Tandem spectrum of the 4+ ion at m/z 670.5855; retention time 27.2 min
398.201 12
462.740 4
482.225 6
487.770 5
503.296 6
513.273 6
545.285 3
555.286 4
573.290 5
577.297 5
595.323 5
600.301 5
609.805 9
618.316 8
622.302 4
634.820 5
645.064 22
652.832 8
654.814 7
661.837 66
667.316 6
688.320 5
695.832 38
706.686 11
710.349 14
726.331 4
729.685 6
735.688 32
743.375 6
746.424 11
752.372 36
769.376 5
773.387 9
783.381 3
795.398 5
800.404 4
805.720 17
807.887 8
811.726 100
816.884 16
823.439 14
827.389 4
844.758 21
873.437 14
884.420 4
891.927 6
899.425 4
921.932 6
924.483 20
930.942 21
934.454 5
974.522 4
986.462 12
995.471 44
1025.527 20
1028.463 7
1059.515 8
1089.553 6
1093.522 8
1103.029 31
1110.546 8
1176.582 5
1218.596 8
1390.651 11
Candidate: FVDISKEDLELGDEDEVKDREAK (prob. 99%)
Modifications: none; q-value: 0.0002; Order not shown by the fragments: E16-V17, R20-K23
Assigned peaks:
| m/z | ion |
|---|---|
| 487.77 | y_8 2+ |
| 503.30 | y_4 |
| 545.29 | y_9 2+ |
| 600.30 | y_5-H2O |
| 609.81 | y_10 2+ |
| 618.32 | y_5 |
| 667.32 | y_11 2+ |
| 695.83 | y_12 2+ |
| 706.69 | y_18 3+ |
| 726.33 | b_19 3+ |
| 735.69 | y_19 3+ |
| 743.38 | y_13-H2O 2+ |
| 746.42 | y_6 |
| 752.37 | y_13 2+ |
| 773.39 | y_20 3+ |
| 807.89 | y_14-H2O 2+ |
| 811.73 | y_21 3+ |
| 816.88 | y_14 2+ |
| 844.76 | y_22 3+ |
| 873.44 | y_15 2+ |
| 921.93 | y_16-H2O 2+ |
| 930.94 | y_16 2+ |
| 934.45 | b_8 |
| 974.52 | y_8 |
| 986.46 | y_17-H2O 2+ |
| 995.47 | y_17 2+ |
| 1059.52 | y_18 2+ |
| 1089.55 | y_9 |
| 1103.03 | y_19 2+ |
| 1176.58 | b_10 |
| 1218.60 | y_10 |
| 1390.65 | y_12 |

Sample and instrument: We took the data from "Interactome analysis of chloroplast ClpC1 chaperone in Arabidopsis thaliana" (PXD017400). Organism: Arabidopsis thaliana. Conditions of this sample: material: rosette leaf, StrepTactin affinity eluate. Enzymatic digestion was performed using trypsin. Acquisition was done on Q Exactive.